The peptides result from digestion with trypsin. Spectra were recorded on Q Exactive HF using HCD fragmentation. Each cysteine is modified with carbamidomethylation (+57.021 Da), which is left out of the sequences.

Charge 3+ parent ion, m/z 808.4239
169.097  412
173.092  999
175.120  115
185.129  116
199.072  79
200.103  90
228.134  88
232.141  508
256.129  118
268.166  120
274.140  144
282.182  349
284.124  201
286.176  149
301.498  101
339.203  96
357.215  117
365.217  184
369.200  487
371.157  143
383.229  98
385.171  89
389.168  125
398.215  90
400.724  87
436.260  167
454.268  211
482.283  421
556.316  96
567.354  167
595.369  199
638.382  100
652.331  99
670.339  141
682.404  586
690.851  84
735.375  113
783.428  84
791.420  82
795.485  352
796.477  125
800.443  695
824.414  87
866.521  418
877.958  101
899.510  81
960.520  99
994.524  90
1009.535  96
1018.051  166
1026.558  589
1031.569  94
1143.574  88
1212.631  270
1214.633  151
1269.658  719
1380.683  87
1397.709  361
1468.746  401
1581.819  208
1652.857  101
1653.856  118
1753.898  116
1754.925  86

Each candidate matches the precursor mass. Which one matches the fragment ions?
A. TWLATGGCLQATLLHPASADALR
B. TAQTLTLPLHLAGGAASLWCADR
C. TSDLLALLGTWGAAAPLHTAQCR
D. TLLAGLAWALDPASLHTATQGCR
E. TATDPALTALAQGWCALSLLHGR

Final answer: E, TATDPALTALAQGWCALSLLHGR.

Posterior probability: 99%
What each peak is: {"y(1)": 175.120, "y(2)": 232.141, "y(3)": 369.200, "y(4)": 482.283, "y(5)": 595.369, "y(6)": 682.404, "y(7)": 795.485, "y(8)": 866.521, "y(10)": 1212.631, "y(11)": 1269.658, "y(13)": 1468.746, "y(14)²⁺": 791.420, "y(15)": 1652.857, "y(19)²⁺": 1018.051, "b(2)": 173.092, "b(3)": 274.140, "b(4)": 389.168, "b(7)": 670.339, "b(11)": 1026.558, "b(14)": 1397.709, "y(9)-NH3": 1009.535, "y(12)-NH3²⁺": 690.851, "y(18)-H2O²⁺": 960.520, "b(3)-H2O": 256.129, "b(4)-H2O": 371.157, "b(7)-H2O": 652.331, "b(9)-H2O": 824.414, "b(14)-NH3": 1380.683, "int PA": 169.097, "int AL": 185.129, "int AQ": 200.103, "int ALT-H2O": 268.166, "int PAL": 282.182, "int DPA": 284.124, "int ALT": 286.176, "int ALTA": 357.215, "int PALT": 383.229, "int ATDP": 385.171, "int PALTA": 454.268, "int PALTAL": 567.354, "y(15) isotope": 1653.856}